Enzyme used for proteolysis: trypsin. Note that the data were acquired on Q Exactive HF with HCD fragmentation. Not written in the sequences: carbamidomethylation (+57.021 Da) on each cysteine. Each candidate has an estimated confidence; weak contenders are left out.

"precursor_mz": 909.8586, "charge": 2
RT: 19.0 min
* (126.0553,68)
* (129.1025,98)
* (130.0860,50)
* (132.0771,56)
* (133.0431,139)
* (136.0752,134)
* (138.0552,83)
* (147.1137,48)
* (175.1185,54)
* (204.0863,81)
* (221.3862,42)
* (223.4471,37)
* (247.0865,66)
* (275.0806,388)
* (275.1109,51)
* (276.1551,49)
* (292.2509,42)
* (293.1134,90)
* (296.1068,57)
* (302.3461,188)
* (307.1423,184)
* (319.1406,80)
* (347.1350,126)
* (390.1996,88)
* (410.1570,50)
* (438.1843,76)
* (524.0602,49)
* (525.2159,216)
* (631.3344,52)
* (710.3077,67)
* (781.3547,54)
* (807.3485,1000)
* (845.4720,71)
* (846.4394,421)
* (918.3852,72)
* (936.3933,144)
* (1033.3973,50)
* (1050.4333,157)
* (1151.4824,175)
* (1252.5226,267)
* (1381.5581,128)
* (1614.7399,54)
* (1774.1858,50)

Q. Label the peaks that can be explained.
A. 807.3485 y7, 275.0806 b3, 1252.5226 y11, 525.2159 y4, 307.1423 y2, 1151.4824 y10, 1050.4333 y9, 936.3933 y8, 133.0431 imm C(cam), 136.0752 imm Y, 129.1025 y1-H2O, 293.1134 int YE, 438.1843 y3, 918.3852 y8-H2O, 247.0865 a3, 1033.3973 y9-NH3, 130.0860 y1-NH3, 147.1137 y1

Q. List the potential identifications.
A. GGCYETTNEPGQSMCK
Probability: 0.99

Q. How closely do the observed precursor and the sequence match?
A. The calculated value is m/z 909.8582, and the resulting error is +0.4 ppm.

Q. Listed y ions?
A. y1, y2, y3, y4, y7, y8, y9, y10 and y11.